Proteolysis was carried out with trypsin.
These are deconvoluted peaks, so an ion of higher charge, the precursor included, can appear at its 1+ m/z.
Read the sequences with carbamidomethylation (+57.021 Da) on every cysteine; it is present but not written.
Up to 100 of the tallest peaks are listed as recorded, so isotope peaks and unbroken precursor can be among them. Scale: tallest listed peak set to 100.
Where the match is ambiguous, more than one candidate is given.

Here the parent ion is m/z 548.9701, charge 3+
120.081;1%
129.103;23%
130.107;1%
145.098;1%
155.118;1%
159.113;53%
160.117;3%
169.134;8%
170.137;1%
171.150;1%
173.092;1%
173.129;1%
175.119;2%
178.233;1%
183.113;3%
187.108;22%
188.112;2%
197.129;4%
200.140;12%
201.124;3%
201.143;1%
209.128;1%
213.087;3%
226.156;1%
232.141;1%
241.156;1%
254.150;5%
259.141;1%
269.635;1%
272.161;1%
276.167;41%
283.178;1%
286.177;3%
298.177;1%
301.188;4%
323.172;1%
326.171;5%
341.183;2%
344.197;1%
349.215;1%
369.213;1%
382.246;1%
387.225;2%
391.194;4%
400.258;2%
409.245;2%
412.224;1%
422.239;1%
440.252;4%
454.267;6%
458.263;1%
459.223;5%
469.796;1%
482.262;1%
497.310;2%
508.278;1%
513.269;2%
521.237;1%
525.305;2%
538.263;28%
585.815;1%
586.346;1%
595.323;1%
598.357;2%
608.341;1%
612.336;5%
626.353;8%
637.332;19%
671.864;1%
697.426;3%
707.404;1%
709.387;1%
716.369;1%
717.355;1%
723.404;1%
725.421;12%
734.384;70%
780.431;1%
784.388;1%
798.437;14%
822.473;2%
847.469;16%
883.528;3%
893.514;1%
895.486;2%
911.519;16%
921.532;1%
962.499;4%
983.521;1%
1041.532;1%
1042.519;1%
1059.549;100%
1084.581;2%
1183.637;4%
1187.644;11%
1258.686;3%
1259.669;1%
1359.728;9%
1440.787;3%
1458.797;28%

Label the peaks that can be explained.
y1+ +R	175.12
y2+ +T	276.17
y3+ +D	391.19
y4+ +F	538.26
y4++	269.64
y5+ +V	637.33
y6+ +P	734.38
y7+ +I	847.47
y8+ +D	962.50
y9+ +P	1059.55
y10+ +K	1187.64
y11+ +A	1258.69
y12+ +T	1359.73
y13+ +V	1458.80
b2+ +SV	187.11
b3+ +V	286.18
b4+ +T	387.23
b5+ +A	458.26
b8+ +KPD	798.44
b9+ +I	911.52
y2-NH3+	259.14
y4-NH3+	521.24
y6-H2O+	716.37
y6-NH3+	717.36
y9-H2O+	1041.53
y9-NH3+	1042.52
y10-NH3++	585.82
y13-H2O+	1440.79
b4-H2O+	369.21
b5-H2O+	440.25
b8-H2O+	780.43
b9-H2O+	893.51
a2+	159.11
a9+	883.53
internal TA-CO	145.10
internal PV-CO	169.13
internal TA	173.09
internal VT-CO	173.13
internal VT-H2O	183.11
internal PV	197.13
internal AK	200.14
internal VT	201.12
internal PD	213.09
internal KP	226.16
internal VTA-H2O	254.15
internal VTA	272.16
internal TAK-H2O	283.18
internal TAK	301.19
internal PDI	326.17
internal KPD	341.18
internal PVF	344.20
internal VTAK	400.26
internal KPDI	454.27
internal PVFD	459.22
immonium F	120.08
a2+ isotope	160.12
internal PV-CO isotope	170.14
b2+ isotope	188.11
internal AK isotope	201.14

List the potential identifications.
SVVTAKPDIPVFDTR - 0.99